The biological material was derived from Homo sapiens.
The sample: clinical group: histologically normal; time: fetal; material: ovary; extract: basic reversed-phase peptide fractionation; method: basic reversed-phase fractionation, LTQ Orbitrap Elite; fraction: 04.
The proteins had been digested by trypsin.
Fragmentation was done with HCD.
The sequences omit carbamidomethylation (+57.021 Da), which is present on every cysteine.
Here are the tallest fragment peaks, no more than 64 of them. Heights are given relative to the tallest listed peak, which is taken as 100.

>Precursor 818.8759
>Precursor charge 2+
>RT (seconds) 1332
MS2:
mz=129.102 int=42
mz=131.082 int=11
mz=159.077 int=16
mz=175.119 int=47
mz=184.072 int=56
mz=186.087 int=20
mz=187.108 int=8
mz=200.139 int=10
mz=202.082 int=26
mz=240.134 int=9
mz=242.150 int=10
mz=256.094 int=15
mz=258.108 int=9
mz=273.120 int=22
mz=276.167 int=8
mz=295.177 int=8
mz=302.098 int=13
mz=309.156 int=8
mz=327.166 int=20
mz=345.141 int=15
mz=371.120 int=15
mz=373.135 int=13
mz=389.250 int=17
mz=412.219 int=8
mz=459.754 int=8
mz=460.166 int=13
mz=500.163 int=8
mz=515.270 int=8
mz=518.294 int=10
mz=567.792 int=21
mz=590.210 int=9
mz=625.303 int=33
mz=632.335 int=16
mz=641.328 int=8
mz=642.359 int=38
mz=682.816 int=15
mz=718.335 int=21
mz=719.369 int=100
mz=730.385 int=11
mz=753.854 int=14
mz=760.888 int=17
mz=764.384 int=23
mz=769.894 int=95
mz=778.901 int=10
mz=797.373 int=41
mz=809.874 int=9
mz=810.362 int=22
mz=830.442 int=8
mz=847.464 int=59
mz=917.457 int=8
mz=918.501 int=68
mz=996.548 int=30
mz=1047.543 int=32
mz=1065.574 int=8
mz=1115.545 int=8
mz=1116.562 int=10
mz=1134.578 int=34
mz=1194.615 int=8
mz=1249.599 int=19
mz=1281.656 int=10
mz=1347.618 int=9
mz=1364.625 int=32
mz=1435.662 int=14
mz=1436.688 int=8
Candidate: (carb)-SAADDSEAKSNELTR
ID confidence: confident, 99%
Calculated monoisotopic mass: 1635.7336 Da; Backbone bonds with an ion: 14 of 14; Precursor neutral mass: 1635.737 Da; Stretches of unproven order: none
Assigned peaks: 175.119 [y1] | 184.072 [b2-H2O] | 200.139 [int(AK)] | 202.082 [b2] | 258.108 [int(AAD)] | 273.120 [b3] | 276.167 [y2] | 302.098 [int(ADD)] | 373.135 [int(AADD)] | 389.250 [y3] | 459.754 [y8++] | 515.270 [y9-H2O++] | 518.294 [y4] | 567.792 [y10++] | 590.210 [b6] | 625.303 [y11++] | 632.335 [y5] | 682.816 [y12++] | 718.335 [y13++] | 719.369 [y6] | 753.854 [y14++] | 809.874 [parent-H2O++] | 810.362 [parent-NH3++] | 830.442 [y7-NH3] | 847.464 [y7] | 918.501 [y8] | 1047.543 [y9] | 1116.562 [y10-H2O] | 1134.578 [y10] | 1249.599 [y11] | 1347.618 [y12-NH3] | 1364.625 [y12] | 1435.662 [y13]